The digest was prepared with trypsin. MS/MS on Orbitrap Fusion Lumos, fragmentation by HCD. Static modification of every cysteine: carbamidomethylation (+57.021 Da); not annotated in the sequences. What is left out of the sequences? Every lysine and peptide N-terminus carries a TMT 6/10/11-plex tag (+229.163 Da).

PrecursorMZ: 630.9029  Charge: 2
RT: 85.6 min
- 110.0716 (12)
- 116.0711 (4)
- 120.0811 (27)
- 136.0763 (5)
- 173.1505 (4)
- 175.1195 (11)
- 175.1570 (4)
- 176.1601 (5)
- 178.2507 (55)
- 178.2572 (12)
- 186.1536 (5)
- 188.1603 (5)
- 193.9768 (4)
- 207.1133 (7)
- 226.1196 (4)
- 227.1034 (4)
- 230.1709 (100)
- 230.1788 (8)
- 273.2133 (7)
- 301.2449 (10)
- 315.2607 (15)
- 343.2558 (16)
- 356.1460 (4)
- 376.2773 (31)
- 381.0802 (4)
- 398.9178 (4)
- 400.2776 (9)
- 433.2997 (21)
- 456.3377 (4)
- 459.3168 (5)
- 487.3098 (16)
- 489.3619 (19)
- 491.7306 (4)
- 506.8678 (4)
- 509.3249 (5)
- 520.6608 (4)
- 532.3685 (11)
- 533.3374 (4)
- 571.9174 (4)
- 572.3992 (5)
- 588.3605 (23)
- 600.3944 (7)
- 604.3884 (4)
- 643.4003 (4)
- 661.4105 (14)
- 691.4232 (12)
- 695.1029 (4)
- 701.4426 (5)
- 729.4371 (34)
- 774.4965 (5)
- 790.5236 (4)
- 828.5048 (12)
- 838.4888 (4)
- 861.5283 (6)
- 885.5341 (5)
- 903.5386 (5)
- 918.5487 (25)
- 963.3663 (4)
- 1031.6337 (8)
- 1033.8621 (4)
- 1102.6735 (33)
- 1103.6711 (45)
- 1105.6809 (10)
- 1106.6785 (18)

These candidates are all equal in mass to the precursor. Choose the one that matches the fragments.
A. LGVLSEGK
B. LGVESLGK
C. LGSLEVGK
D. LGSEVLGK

Answer: C
The b and y ions that match come to 8 for A, 8 for B, 14 for C and 10 for D.

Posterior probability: 99%
Interpreted peaks: 376.28 -> y(1) | 433.30 -> y(2) | 532.37 -> y(3) | 661.41 -> y(4) | 774.50 -> y(5) | 861.53 -> y(6) | 918.55 -> y(7) | 343.26 -> b(1) | 400.28 -> b(2) | 487.31 -> b(3) | 600.39 -> b(4) | 729.44 -> b(5) | 828.50 -> b(6) | 885.53 -> b(7) | 643.40 -> y(4)-H2O | 315.26 -> a(1) | 459.32 -> a(3) | 572.40 -> a(4) | 701.44 -> a(5) | 230.17 -> intact tag